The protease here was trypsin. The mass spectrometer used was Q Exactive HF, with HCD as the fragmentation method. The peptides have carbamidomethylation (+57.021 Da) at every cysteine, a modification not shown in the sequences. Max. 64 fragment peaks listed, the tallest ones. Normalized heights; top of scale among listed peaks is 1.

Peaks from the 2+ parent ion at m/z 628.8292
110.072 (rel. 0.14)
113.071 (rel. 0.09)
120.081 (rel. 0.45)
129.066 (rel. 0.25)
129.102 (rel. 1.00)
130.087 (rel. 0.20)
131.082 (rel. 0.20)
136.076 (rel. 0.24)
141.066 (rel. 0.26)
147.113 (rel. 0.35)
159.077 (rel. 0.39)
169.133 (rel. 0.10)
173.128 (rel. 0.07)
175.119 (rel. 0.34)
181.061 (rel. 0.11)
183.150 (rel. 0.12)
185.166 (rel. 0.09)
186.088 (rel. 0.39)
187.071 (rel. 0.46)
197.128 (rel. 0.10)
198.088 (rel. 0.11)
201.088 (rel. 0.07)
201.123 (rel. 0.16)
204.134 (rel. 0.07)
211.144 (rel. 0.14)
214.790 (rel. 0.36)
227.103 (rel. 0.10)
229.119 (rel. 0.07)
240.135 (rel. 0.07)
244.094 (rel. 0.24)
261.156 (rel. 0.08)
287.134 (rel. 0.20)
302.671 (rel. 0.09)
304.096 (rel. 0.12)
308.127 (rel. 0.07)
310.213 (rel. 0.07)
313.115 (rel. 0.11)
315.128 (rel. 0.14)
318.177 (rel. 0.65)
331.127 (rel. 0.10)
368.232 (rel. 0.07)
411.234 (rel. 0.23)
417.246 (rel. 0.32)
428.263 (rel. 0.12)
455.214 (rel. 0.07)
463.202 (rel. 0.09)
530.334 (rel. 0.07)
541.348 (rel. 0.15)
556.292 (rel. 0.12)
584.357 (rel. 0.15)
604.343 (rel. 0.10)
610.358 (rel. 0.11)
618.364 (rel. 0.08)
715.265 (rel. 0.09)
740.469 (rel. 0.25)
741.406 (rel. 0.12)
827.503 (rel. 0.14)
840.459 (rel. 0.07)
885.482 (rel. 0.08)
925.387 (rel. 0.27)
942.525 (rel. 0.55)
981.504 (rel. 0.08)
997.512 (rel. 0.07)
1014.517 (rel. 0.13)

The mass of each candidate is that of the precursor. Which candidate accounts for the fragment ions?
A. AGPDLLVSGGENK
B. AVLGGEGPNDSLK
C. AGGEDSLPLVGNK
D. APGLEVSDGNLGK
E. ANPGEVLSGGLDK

Option C. b and y ions matched in the spectrum: 3 for A, 1 for B, 11 for C, 2 for D and 2 for E.

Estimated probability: 0.99
Ions assigned: 147.113 = y1, 261.156 = y2, 318.177 = y3, 417.246 = y4, 530.334 = y5, 740.469 = y7, 827.503 = y8, 942.525 = y9, 129.066 = b2, 186.088 = b3, 315.128 = b4, 129.102 = y1-H2O, 130.087 = y1-NH3, 610.358 = y6-NH3, 556.292 = y11-NH3++, 287.134 = a4, 244.094 = int(GGE), 310.213 = int(PLV)